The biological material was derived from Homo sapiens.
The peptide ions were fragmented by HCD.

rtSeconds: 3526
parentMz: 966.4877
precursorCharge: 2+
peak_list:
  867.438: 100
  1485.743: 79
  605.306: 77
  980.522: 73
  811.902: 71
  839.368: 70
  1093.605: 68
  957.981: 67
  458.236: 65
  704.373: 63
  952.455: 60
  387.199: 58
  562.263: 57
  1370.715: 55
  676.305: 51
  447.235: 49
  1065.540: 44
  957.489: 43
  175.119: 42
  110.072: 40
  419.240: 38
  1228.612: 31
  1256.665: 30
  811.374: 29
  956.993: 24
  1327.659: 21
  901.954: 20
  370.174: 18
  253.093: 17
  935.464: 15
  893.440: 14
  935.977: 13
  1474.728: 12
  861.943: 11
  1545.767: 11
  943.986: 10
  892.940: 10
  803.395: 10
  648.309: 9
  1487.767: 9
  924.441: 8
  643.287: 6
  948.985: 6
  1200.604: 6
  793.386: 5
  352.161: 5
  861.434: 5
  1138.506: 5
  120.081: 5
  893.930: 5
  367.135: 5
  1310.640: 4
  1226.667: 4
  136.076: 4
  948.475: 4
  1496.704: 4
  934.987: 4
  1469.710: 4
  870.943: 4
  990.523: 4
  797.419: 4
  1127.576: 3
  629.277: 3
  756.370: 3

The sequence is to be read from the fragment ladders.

The precursor is at m/z 966.4877, its charge is 2+, and its neutral mass is 1930.961 Da.

From the C-terminus, the y series, with water plus one proton (19.018) as its origin:
y1 175.119: +156.101 = R
y3 387.199: +212.080 = a gap that could be D + P
y4 458.236: +71.037 = A
y5 605.306: +147.070 = F
y6 704.373: +99.067 = V
y7 867.438: +163.065 = Y
y8 980.522: +113.084 = L/I
y9 1093.605: +113.083 = L/I
y10 1256.665: +163.060 = Y
y11 1370.715: +114.050 = N
y12 1485.743: +115.028 = D
Between the last y ion and the whole peptide (MH+): 446.23 = a gap, left open

The b-ion series, read from the N-terminus, with a start of 1.007 (one proton):
b ion 447.235: +446.228 = a gap, left open
b ion 562.263: +115.028 = D
b ion 676.305: +114.042 = N
b ion 839.368: +163.063 = Y
b ion 952.455: +113.087 = L/I
b ion 1065.540: +113.085 = L/I
b ion 1228.612: +163.072 = Y
b ion 1545.767: +317.155 = a gap, left open
(MH+ - H2O) less the final b ion: 368.19 = a gap, left open

These singly charged ions give only part of the sequence: <gap 446.228>DNYLLYVFA<gap 212.080>R. L stands for leucine or isoleucine, which have the same mass.

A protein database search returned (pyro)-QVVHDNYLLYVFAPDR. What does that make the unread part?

446.228: (pyro)-QVVH, 446.228 by calculation
212.080: PD, 212.080 by calculation
Whole peptide: calculated 1930.958 Da, measured 1930.961.

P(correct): 99%
Ion assignments:
110.072 → imm. H
120.081 → imm. F
136.076 → imm. Y
175.119 → y1
253.093 → int HD
352.161 → int VHD
367.135 → int HDN
370.174 → y3-NH3
387.199 → y3
419.240 → a4
447.235 → b4
458.236 → y4
562.263 → b5
605.306 → y5
648.309 → a6
676.305 → b6
704.373 → y6
803.395 → y13-NH3++
811.374 → a7
811.902 → y13++
839.368 → b7
861.434 → y14++
867.438 → y7
952.455 → b8
957.489 → p-H2O++
957.981 → p-NH3++
980.522 → y8
1065.540 → b9
1093.605 → y9
1200.604 → a10
1228.612 → b10
1256.665 → y10
1310.640 → b11-NH3
1327.659 → b11
1370.715 → y11
1474.728 → b12
1485.743 → y12
1545.767 → b13